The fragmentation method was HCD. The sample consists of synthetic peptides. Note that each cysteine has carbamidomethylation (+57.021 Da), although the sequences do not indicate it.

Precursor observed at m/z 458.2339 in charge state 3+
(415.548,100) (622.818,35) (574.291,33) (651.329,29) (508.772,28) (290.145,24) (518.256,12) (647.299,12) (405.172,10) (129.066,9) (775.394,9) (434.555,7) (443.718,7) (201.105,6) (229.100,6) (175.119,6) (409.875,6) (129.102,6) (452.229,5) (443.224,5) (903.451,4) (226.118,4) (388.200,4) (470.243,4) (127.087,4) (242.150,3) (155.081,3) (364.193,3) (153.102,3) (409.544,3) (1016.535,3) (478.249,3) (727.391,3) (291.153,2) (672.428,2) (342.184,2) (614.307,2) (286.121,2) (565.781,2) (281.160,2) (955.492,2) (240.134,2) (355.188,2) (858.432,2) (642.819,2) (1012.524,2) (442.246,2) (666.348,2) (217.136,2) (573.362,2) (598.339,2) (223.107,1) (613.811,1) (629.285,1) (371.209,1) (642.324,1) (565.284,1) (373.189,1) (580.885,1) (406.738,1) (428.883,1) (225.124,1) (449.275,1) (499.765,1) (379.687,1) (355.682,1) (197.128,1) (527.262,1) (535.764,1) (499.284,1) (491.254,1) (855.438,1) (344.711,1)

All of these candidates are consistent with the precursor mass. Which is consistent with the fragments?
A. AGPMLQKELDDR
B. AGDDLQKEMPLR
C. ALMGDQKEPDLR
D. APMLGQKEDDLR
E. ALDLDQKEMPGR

Pick A, AGPMLQKELDDR.

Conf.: 99%
Peak assignments: 175.119 -> y(1) | 290.145 -> y(2) | 405.172 -> y(3) | 518.256 -> y(4) | 647.299 -> y(5) | 775.394 -> y(6) | 388.200 -> y(6)++ | 903.451 -> y(7) | 452.229 -> y(7)++ | 1016.535 -> y(8) | 508.772 -> y(8)++ | 574.291 -> y(9)++ | 622.818 -> y(10)++ | 415.548 -> y(10)+++ | 651.329 -> y(11)++ | 434.555 -> y(11)+++ | 129.066 -> b(2) | 226.118 -> b(3) | 470.243 -> b(5) | 855.438 -> b(8) | 629.285 -> y(5)-H2O | 379.687 -> y(6)-NH3++ | 443.224 -> y(7)-H2O++ | 443.718 -> y(7)-NH3++ | 499.765 -> y(8)-H2O++ | 565.284 -> y(9)-H2O++ | 565.781 -> y(9)-NH3++ | 613.811 -> y(10)-H2O++ | 614.307 -> y(10)-NH3++ | 642.324 -> y(11)-H2O++ | 642.819 -> y(11)-NH3++ | 355.188 -> b(7)-NH3++ | 442.246 -> a(5) | 127.087 -> int(GP-CO) | 155.081 -> int(GP) | 201.105 -> int(PM-CO) | 229.100 -> int(PM) | 242.150 -> int(LQ) | 286.121 -> int(GPM) | 342.184 -> int(PML) | 373.189 -> int(MLQ) | 499.284 -> int(LQKE) | 598.339 -> int(PMLQK)